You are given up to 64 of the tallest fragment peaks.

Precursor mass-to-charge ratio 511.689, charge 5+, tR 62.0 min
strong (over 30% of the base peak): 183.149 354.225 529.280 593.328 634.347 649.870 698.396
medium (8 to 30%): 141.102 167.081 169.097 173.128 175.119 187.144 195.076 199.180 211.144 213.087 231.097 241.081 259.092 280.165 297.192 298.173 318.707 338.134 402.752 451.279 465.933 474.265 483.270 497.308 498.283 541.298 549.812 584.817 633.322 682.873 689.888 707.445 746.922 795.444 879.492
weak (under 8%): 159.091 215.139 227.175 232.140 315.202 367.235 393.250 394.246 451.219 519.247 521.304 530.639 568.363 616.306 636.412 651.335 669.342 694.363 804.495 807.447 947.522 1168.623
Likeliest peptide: EEPLSLKPAPPPISGPGYRPRPAK (confidence 0.99)
PTMs: none
Calculated monoisotopic mass: 2553.4067 Da
Bond coverage: 12 of 23
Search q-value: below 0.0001
Protein: Fibrinogen beta chain (FGB, F6PH38)
Residues: 58-81
Matched peaks: 593.328 = y11++ | 698.396 = y13++ | 183.149 = int(PL-CO) | 649.870 = y12++ | 746.922 = y14++ | 297.192 = y3-H2O | 231.097 = a2 | 211.144 = int(PL) | 483.270 = b9++ | 241.081 = b2-H2O | 584.817 = y11-NH3++ | 498.283 = y14+++ | 549.812 = y10++ | 795.444 = y15++ | 689.888 = y13-NH3++ | 879.492 = y17++ | 474.265 = b9-H2O++ | 169.097 = int(PA) | 338.134 = b3-H2O | 298.173 = y3-NH3 | 141.102 = int(PA-CO) | 541.298 = y10-NH3++ | 259.092 = b2 | 465.933 = y13+++ | 521.304 = y9++ | 651.335 = b6-H2O | 1168.623 = y11-NH3 | 394.246 = int(KPAP) | 669.342 = b6 | 568.363 = y5 | 530.639 = y15+++ | 451.219 = b4-H2O | 947.522 = b9-H2O | 636.412 = int(PLSLKP) | 315.202 = y3

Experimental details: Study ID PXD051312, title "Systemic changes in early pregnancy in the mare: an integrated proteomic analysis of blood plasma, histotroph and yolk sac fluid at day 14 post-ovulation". Sample source (organism): Equus caballus. Proteins were digested with trypsin. The data were collected using HCD fragmentation.